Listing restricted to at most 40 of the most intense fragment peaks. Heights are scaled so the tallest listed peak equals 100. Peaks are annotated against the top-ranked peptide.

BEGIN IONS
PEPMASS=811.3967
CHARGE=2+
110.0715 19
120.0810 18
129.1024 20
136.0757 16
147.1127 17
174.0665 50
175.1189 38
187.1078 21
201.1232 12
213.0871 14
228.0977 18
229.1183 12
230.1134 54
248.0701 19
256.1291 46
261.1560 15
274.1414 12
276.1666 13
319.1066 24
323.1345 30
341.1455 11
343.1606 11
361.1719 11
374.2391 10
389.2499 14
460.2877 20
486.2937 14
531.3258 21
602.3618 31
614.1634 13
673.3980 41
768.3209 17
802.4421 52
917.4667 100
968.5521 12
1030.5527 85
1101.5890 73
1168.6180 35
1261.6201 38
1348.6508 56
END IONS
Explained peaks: y1 at 175.1189; internal SV at 187.1078; internal LD-CO at 201.1232; internal LD at 229.1183; internal SC(+57.02) at 248.0701; b3-H2O at 256.1291; b3 at 274.1414; y2 at 276.1666; internal SC(+57.02)A at 319.1066; b4-H2O at 343.1606; b4 at 361.1719; y3 at 389.2499; y4 at 460.2877; y5 at 531.3258; y6 at 602.3618; y7 at 673.3980; y8 at 802.4421; y9 at 917.4667; y10 at 1030.5527; y11 at 1101.5890; y12 at 1261.6201; y13 at 1348.6508
Proposed sequence: SSVSC(+57.02)ALDEAAAALTR 0.99
Mods: carbamidomethylation on C5; Chemical formula: C65H112N20O26S; Precursor mass error: +0.7 ppm; Cleavage: one end was not made by the enzyme; Residues whose order the peaks leave open: S1-V3

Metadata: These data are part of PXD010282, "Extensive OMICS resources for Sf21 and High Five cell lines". Species in the dataset: Spodoptera frugiperda and Trichoplusia ni. The sample: strain: Sf21; material: cells; extract: tryptic peptides, high pH reversed-phase prefractionated; method: MaxQuant Andromeda peak list, HCD FTMS. Protease: trypsin. Where isotope peaks gave a fragment's charge, it was converted to its singly charged m/z.